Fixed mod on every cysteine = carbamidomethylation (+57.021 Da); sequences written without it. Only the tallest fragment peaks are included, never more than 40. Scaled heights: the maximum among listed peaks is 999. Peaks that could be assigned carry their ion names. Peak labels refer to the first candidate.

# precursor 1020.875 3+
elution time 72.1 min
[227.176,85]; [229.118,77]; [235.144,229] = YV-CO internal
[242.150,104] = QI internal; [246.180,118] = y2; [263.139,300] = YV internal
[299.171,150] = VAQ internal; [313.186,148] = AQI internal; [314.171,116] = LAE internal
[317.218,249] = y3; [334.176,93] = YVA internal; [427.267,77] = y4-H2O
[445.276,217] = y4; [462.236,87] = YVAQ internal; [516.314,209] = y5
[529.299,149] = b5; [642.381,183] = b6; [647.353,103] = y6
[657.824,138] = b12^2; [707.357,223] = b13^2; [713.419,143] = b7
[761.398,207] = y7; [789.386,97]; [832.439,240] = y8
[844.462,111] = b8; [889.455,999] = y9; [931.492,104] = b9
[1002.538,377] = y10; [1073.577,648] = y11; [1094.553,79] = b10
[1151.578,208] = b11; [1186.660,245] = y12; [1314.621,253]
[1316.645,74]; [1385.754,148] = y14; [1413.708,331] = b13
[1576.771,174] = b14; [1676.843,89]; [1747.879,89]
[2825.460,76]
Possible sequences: {"KSLAEIAMSYGYVYVAQIALGANMAQAVK": 0.99}
PTMs: none
Monoisotopic mass: 3059.5824 Da
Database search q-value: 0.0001
Neutral mass: 3059.603 Da
Residues the ladder does not order: K1-E5, A16-Q17, V28-K29

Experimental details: The sample was taken from Roseburia intestinalis L1-82. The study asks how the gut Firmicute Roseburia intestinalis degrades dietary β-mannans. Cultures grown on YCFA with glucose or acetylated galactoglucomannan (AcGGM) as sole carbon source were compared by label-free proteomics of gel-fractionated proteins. Cleaved with trypsin. Fragmentation was carried out by HCD, with Q Exactive as the instrument.